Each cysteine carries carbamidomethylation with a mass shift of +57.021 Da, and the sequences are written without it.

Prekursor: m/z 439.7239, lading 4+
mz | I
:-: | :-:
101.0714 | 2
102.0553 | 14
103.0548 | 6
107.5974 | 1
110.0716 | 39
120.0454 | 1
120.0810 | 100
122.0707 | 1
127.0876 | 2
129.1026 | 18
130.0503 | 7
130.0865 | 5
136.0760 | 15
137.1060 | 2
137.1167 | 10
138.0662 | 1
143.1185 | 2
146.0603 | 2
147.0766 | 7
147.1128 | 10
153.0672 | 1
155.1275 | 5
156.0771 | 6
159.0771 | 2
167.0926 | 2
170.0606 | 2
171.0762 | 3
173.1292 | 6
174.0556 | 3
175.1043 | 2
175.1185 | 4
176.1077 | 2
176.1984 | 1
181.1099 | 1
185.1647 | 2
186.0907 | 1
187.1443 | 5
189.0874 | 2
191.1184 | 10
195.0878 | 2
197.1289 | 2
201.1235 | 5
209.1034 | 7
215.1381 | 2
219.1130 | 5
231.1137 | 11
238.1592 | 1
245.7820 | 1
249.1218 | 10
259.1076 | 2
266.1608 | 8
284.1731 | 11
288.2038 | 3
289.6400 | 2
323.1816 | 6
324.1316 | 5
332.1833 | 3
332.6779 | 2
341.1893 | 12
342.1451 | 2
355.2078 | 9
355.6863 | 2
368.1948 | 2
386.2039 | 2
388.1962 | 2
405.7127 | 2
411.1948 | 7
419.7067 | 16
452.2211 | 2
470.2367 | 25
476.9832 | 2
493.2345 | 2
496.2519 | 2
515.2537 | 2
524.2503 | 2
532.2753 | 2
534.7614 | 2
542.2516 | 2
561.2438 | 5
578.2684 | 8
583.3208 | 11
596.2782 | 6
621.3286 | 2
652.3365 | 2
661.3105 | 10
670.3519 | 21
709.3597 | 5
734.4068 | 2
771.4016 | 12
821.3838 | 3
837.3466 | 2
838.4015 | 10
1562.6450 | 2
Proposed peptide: KGHN[Deamidated]GTIEFTSLDAHK
ID confidence: very strong
Other contenders: none close
Precursor mass error: +4.4 ppm
Backbone bonds with an ion: 11 of 15
From protein: Serine/threonine-protein kinase VRK2 (VRK2, Q86Y07)
Protein's organism: Homo sapiens
Measured neutral mass: 1754.866 Da
Order taken from the database: K1-H3, N4-T6
Fragment ions: imm E (102.0553) | imm H (110.0716) | imm F (120.0810) | y1-H2O (129.1026) | y1-NH3 (130.0865) | y1 (147.1128) | internal GT (159.0771) | internal GH-CO (167.0926) | internal TS-H2O (171.0762) | internal SL-CO (173.1292) | internal AH-CO (181.1099) | internal TI-CO (187.1443) | internal TS (189.0874) | internal GH (195.0878) | internal TI-H2O (197.1289) | internal SL (201.1235) | internal AH (209.1034) | internal TI (215.1381) | internal FT-H2O (231.1137) | internal FT (249.1218) | y2-H2O (266.1608) | y2 (284.1731) | b6-H2O++ (289.6400) | b3 (323.1816) | internal DAH (324.1316) | y3 (355.2078) | y7++ (386.2039) | b8-NH3++ (411.1948) | b8++ (419.7067) | y4-H2O (452.2211) | y4 (470.2367) | b9++ (493.2345) | y9-H2O++ (515.2537) | y9++ (524.2503) | b10-H2O++ (534.7614) | b6-H2O (578.2684) | y5 (583.3208) | b6 (596.2782) | y6-H2O (652.3365) | y6 (670.3519) | b7 (709.3597) | y7 (771.4016) | b8-NH3 (821.3838) | b8 (838.4015)

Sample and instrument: Derived from Homo sapiens. Conditions of this sample: material: formalin-fixed paraffin-embedded tumor tissue; clinical group: diffuse large B-cell lymphoma; mixed: patient tumor and super-SILAC cell line standard; extract: tryptic peptides, strong anion exchange fractionation. Peptides were generated by digestion with trypsin. Spectra were acquired by HCD fragmentation.